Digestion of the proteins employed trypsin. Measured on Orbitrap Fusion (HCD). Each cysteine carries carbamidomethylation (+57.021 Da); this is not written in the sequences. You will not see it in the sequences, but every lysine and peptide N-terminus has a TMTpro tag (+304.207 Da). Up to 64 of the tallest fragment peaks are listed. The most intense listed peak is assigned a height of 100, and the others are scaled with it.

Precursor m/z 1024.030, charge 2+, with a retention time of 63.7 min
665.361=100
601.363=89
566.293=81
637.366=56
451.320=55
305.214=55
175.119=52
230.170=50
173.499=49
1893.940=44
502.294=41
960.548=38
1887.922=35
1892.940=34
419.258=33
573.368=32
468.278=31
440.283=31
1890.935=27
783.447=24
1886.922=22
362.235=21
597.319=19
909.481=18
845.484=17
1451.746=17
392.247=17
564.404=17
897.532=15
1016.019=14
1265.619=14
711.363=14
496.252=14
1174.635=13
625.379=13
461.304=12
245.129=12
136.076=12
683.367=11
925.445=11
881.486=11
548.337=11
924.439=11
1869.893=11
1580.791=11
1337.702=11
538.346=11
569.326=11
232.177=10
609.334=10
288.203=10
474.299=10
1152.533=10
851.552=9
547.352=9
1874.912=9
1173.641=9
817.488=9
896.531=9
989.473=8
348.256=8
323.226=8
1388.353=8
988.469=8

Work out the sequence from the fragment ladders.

Charge 2+ and m/z 1024.030 put the neutral mass of the precursor at 2046.045 Da.

y series (read from the C-terminus; start 19.018, water plus a proton):
y1 175.119: +156.101 = R
y2 288.203: +113.084 = L/I
y4 538.346: +250.143 = a gap (could be H + L/I, in either order)
y5 625.379: +87.033 = S
y7 783.447: +158.068 = a gap (could be A + S, or G + T, in either order)
y8 896.531: +113.084 = L/I
y10 1173.641: +277.110 = a gap (could be N + Y, in either order)
MH+ minus the last y ion: 873.41 = residues left unassigned

From the N-terminus, the b series, with one proton (1.007) as its origin:
b1 468.278: +467.271 = Y with the terminal +304.21
b2 597.319: +129.041 = E
b3 711.363: +114.044 = N
b5 988.469: +277.106 = a gap (could be N + Y, in either order)

Given the precursor mass, the b ion at 711.363 and the y ion at 1173.641 break bonds that are 163.06 apart: Y
Given the precursor mass, the b ion at 988.469 and the y ion at 1173.641 break bonds that are 114.05 apart: N
Given the precursor mass, the b ion at 988.469 and the y ion at 896.531 break bonds that are 163.06 apart: Y

The steps fix YENYNYL[158.068 Da]S[250.143 Da]LR, where a mass stands for residues that they leave open. L is written for L/I.

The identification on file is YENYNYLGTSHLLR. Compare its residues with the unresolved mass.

GT weighs 158.069, for the gap of 158.068.
HL weighs 250.143, for the gap of 250.143.
Its calculated mass is 2046.050 Da, and the precursor gives 2046.045.

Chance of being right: 0.99
Ion assignments: [(305.214, "cleaved tag"), (175.119, "y1"), (468.278, "b1"), (440.283, "a1"), (783.447, "y7"), (597.319, "b2"), (711.363, "b3"), (625.379, "y5"), (136.076, "immonium Y"), (683.367, "a3"), (538.346, "y4"), (569.326, "a2"), (288.203, "y2"), (1173.641, "y10"), (896.531, "y8"), (989.473, "b5 M+1"), (988.469, "b5")]